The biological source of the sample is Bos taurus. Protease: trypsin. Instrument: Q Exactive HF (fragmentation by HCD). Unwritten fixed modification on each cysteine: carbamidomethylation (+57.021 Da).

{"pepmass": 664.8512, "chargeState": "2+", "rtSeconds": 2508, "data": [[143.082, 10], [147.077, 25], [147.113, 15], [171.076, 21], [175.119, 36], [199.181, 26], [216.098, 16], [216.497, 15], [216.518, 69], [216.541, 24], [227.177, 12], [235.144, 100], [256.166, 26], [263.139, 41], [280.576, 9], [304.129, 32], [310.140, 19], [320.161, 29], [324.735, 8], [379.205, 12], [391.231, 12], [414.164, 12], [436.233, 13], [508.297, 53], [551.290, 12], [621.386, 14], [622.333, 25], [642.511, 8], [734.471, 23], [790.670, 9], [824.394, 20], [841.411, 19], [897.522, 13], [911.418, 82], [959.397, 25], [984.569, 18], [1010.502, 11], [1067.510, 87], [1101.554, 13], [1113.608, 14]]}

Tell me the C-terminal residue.
R, that is, arginine.

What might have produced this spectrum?
NTESYLIPHVR
Probability: 0.99
Lower-ranked matches: none close

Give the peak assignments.
175.119 = y1; 216.098 = b2; 414.164 = b4-18; 508.297 = y4; 621.386 = y5; 734.471 = y6; 897.522 = y7; 984.569 = y8; 1113.608 = y9